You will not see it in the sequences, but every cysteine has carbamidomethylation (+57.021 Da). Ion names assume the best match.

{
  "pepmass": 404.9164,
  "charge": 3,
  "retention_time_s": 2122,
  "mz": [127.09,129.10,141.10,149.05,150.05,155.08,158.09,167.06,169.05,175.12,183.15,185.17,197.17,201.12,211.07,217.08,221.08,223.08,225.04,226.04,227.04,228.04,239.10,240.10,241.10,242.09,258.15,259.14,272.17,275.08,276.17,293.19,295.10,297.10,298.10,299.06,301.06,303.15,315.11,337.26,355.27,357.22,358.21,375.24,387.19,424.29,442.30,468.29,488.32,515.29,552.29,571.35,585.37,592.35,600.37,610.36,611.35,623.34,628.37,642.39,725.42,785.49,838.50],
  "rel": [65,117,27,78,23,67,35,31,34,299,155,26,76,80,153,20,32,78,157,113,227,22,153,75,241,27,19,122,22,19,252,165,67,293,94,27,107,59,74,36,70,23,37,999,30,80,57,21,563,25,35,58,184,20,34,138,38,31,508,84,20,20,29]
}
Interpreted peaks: 175.12 y1, 276.17 y2, 375.24 y3, 488.32 y4, 585.37 y5, 293.19 y5++, 642.39 y6, 355.27 b3, 442.30 b4, 571.35 b5, 628.37 b6, 725.42 b7, 838.50 b8, 158.09 y1-NH3, 258.15 y2-H2O, 259.14 y2-NH3, 357.22 y3-H2O, 358.21 y3-NH3, 337.26 b3-H2O, 424.29 b4-H2O, 610.36 b6-H2O, 600.37 a6, 127.09 int. GP-CO, 155.08 int. GP, 201.12 int. LS, 217.08 int. SE, 387.19 int. LSEG
Assignment: KLLSEGPIVTR, 99%
Chemical formula: C54H97N15O16 | Monoisotopic mass: 1211.7238 Da | Protein's organism: Brucella abortus | Precursor neutral mass: 1211.727 Da

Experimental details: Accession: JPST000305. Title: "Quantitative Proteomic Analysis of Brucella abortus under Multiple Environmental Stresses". The sample was sourced from Brucella abortus. Cells were washed, sonicated in lysis buffer, then proteins were reduced, alkylated and trypsin-digested in solution. Nano-LC C18, 195 min gradient, Q Exactive HF, data-dependent top-15 HCD, label-free quantification with Proteome Discoverer/SEQUEST. The sample: strain: 104-M; material: cells. Protease used: trypsin.